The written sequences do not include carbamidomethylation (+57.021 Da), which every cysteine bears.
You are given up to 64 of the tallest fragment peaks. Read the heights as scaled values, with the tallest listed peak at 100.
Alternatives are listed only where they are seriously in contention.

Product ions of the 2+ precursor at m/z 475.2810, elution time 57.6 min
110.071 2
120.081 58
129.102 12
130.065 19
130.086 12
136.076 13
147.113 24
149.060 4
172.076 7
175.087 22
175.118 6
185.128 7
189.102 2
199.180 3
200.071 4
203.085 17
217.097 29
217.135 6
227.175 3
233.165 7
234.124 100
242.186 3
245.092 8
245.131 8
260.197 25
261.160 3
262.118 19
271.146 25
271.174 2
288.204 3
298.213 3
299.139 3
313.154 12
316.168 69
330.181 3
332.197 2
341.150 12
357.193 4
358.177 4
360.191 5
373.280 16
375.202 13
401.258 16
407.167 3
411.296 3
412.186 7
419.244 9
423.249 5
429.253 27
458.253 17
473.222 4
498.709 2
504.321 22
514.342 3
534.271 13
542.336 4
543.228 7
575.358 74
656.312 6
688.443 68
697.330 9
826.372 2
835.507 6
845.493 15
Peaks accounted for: 147.113 -> y(1) +K, 260.197 -> y(2) +I, 373.280 -> y(3) +L, 504.321 -> y(4) +M, 575.358 -> y(5) +A, 688.443 -> y(6) +L, 835.507 -> y(7) +F, 262.118 -> b(2) +NF, 375.202 -> b(3) +L, 129.102 -> y(1)-H2O, 130.086 -> y(1)-NH3, 242.186 -> y(2)-H2O, 245.092 -> b(2)-NH3, 357.193 -> b(3)-H2O, 358.177 -> b(3)-NH3, 234.124 -> a(2), 185.128 -> int LA, 199.180 -> int LI-CO, 203.085 -> int AM, 217.135 -> int ML-CO, 227.175 -> int LI, 233.165 -> int FL-CO, 245.131 -> int ML, 261.160 -> int FL, 316.168 -> int LAM, 332.197 -> int FLA, 429.253 -> int LAML, 120.081 -> imm. F
Potential peptides:
#1 NFLAMLIK [confident, 99%]
Modified residues: none
Share of listed intensity explained: 67%
Cleavages seen: 7 of 7
Protein's organism: Homo sapiens
Measured neutral mass: 948.547 Da

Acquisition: Sample: Homo sapiens. Cleavage enzyme: trypsin. Spectra were acquired by HCD fragmentation.